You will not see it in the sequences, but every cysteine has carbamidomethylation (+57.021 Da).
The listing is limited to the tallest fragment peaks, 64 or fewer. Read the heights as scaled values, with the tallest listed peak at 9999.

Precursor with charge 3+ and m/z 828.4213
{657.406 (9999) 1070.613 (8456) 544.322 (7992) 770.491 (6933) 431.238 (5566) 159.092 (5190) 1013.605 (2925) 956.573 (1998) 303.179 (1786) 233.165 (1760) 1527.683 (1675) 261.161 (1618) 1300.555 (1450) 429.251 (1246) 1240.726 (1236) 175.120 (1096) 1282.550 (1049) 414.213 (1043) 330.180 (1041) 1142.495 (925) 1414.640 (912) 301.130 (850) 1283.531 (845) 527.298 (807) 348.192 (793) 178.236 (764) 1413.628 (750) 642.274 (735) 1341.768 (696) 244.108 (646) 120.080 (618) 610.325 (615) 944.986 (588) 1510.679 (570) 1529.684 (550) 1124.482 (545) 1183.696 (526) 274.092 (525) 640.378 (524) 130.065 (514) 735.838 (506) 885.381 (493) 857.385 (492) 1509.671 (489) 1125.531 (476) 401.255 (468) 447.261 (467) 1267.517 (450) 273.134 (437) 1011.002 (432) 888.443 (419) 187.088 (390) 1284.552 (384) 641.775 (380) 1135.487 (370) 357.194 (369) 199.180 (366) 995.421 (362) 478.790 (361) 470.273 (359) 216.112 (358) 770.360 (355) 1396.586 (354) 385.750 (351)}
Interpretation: IFSVYCDQETGLGGWLLIQQR (0.99)
Error: +4.3 ppm
Explained intensity: 90%
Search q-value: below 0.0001
Observed mass: 2482.242 Da
Assignments:
  120.080 immonium F
  159.092 immonium W
  175.120 y1+
  216.112 int(GW-CO)
  233.165 a2+
  244.108 int(GW)
  261.161 b2+
  301.130 int(GGW)
  303.179 y2+
  330.180 b3-H2O+
  348.192 b3+
  357.194 int(GWL)
  385.750 y6++
  414.213 y3-NH3+
  429.251 b4-H2O+
  431.238 y3+
  447.261 b4+
  470.273 y7-NH3++
  478.790 y7++
  527.298 y4-NH3+
  544.322 y4+
  610.325 b5+
  640.378 y5-NH3+
  657.406 y5+
  770.360 b6+
  770.491 y6+
  857.385 a7+
  885.381 b7+
  956.573 y7+
  995.421 b8-H2O+
  1013.605 y8+
  1070.613 y9+
  1124.482 b9-H2O+
  1142.495 b9+
  1183.696 y10+
  1240.726 y11+
  1282.550 b11-H2O+
  1283.531 b11-NH3+
  1300.555 b11+
  1341.768 y12+
  1413.628 b12+
  1414.640 b12+ 13C
  1509.671 b14-H2O+
  1510.679 b14-H2O+ 13C
  1527.683 b14+

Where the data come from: Digestion of the proteins employed trypsin. Acquisition details: instrument Orbitrap Fusion Lumos, fragmentation HCD.